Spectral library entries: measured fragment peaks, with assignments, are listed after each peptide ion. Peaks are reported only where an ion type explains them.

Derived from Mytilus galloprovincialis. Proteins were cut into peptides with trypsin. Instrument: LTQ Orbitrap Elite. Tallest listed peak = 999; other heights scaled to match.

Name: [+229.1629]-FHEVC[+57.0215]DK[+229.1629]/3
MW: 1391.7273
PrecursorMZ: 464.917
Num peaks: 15
102.055 490 immonium E
110.071 635 immonium H
120.081 76 immonium F
133.043 173 immonium C(cam)
230.170 999 intact tag
349.243 226 a1
376.275 742 y1
377.238 818 b1
486.301 288 a2
491.302 475 y2
514.297 985 b2
615.345 182 a3
643.339 414 b3
651.332 830 y3
750.402 127 y4
Certainty: 99%

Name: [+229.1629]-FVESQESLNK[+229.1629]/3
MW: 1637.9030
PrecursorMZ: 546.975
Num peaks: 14
101.071 243 immonium Q
102.055 398 immonium E
120.080 201 immonium F
230.170 652 intact tag
376.274 447 y1
377.238 342 b1
476.304 313 b2
490.318 975 y2
603.401 250 y3
605.349 999 b3
674.368 275 b4-18
690.431 352 y4
692.382 712 b4
1018.494 577 b7-18
Certainty: 99%

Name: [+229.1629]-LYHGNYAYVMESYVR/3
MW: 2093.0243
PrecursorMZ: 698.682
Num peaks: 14
110.071 999 immonium H
136.076 853 immonium Y
175.119 341 y1
230.170 583 intact tag
315.259 133 a1
343.255 383 b1
506.318 923 b2
524.280 193 y4
643.376 150 b3
700.396 132 b4
784.367 697 y6
883.430 691 y7
1046.499 608 y8
1117.529 377 y9
Certainty: 99%

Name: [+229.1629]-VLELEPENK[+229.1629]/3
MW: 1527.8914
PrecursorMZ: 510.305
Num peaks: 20
199.107 110 int EP-28
209.092 14 int EP-18
227.103 59 int EP
230.170 287 intact tag
301.243 83 a1
329.239 172 b1
341.147 14 int PEN
376.276 124 y1
414.329 31 a2
442.323 263 b2
490.318 347 y2
543.370 152 a3
571.365 999 b3
601.352 94 y3-18
619.361 364 y3
656.455 78 a4
684.448 385 b4
716.414 336 y4
785.498 52 a5
813.490 227 b5
Certainty: 99%

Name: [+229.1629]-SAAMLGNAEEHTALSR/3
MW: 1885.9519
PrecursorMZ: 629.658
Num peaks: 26
102.054 65 immonium E
104.053 75 immonium M
110.071 682 immonium H
175.119 260 y1
230.170 706 intact tag
317.203 63 b1
388.240 186 b2
431.282 73 a3
446.272 220 y4
459.276 790 b3
529.313 76 y5-18
547.319 586 y5
562.325 79 a4
590.316 999 b4
675.407 69 a5
684.379 443 y6
703.399 180 b5
760.422 454 b6
813.418 349 y7
874.470 307 b7
924.449 67 y8-18
942.464 251 y8
945.502 83 b8
1013.499 104 y9
1127.537 81 y10
1184.558 237 y11
Certainty: 99%